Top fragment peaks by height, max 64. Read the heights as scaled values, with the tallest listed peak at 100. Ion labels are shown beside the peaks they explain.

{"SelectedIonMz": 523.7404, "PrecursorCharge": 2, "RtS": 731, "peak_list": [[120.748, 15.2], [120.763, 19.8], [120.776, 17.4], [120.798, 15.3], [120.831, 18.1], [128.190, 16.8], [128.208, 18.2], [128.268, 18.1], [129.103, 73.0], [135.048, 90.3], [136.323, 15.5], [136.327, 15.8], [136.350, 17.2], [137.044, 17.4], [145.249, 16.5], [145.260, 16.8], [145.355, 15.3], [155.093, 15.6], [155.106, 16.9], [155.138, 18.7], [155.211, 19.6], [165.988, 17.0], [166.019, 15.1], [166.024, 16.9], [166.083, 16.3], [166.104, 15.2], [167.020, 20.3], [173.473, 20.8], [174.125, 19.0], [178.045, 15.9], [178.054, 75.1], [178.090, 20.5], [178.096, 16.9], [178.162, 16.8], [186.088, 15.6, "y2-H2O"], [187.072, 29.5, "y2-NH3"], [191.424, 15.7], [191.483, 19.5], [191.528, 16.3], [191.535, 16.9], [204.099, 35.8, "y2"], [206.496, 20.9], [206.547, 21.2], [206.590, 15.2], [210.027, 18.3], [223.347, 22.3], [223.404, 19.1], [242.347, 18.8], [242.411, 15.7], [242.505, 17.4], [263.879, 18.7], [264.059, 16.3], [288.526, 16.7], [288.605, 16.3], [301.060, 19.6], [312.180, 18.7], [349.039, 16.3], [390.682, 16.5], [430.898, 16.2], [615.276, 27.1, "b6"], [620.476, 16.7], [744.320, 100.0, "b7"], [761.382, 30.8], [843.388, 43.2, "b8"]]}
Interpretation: KGEDANEVNA (60%)

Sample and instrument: The biological material was derived from Candidatus Kuenenia stuttgartensis. The peptides result from digestion with trypsin. Recorded with HCD fragmentation (instrument: Orbitrap Fusion).